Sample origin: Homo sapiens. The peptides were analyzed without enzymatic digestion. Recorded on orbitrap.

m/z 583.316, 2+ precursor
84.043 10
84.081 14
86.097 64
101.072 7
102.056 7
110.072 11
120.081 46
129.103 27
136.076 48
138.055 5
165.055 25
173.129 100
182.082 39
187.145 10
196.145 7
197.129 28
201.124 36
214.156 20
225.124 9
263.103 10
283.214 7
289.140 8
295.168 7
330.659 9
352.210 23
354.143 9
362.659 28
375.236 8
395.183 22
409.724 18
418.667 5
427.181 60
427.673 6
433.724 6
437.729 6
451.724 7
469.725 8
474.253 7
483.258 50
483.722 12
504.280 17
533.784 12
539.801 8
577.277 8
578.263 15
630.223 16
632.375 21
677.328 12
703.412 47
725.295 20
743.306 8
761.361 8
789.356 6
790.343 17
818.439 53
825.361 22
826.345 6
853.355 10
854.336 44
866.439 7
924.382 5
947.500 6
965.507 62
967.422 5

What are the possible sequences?
SLFDAKERTV (confidence 0.99)

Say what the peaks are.
E-H2O immonium 84.043
K-NH3 immonium 84.081
L/I immonium 86.097
E immonium 102.056
F immonium 120.081
a2 173.129
b2 201.124
internal FD 263.103
y6^2+ 352.210
y3 375.236
y7^2+ 409.724
b8^2+ 474.253
y8^2+ 483.258
y4 504.280
y9^2+ 539.801
y5 632.375
y6 703.412
y7 818.439
b8 947.500
y8 965.507

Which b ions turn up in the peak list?
b2 and b8.

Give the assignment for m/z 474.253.
Peak at m/z 474.253, assigned b8^2+: the first 8 residues (SLFDAKER), charge 2+.

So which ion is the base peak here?
m/z: 173.129 | Ion: a2 | Description: the first 2 residues (SL), charge 1+, minus CO

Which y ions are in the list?
y3, y4, y5, y6, y7, y8 and y9.